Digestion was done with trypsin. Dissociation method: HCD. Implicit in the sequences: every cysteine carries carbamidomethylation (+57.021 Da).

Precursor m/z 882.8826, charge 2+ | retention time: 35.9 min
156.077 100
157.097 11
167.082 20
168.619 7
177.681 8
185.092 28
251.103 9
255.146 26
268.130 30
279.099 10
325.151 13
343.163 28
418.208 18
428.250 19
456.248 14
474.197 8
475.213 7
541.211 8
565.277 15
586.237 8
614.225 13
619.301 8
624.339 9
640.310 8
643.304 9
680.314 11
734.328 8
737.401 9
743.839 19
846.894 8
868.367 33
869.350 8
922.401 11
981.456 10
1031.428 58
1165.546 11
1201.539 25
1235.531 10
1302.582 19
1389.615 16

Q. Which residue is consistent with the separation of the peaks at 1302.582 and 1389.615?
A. The step is 87.033; serine (S) has residue mass 87.032 and matches it.

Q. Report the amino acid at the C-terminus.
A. Histidine, i.e. H.

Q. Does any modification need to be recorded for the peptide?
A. Modifications to report: none.

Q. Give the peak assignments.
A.
- y1 +H, 156.077
- y2 +V, 255.146
- y3 +Y, 418.208
- y4 +F, 565.277
- y7 +GMD, 868.367
- y8 +Y, 1031.428
- y10 +GI, 1201.539
- y11 +T, 1302.582
- y12 +S, 1389.615
- y13++ +P, 743.839
- b2 +YD, 279.099
- b7, 734.328
- a2, 251.103
- internal PS-CO, 157.097
- internal PS-H2O, 167.082
- internal PS, 185.092
- internal PSTG, 343.163
- internal PSTGI, 456.248

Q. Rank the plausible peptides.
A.
1. YDPSTGIYGMDFYVH 99%

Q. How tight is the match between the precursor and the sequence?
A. A theoretical m/z of 882.8823 puts the error at +0.3 ppm.

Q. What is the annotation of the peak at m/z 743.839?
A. The signal at m/z 743.839 corresponds to y13++, namely the last 13 residues (PSTGIYGMDFYVH), charge 2+.

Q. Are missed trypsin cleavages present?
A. None were missed.

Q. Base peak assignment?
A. The ion at m/z 156.077 is y1, corresponding to the last residue (H), charge 1+.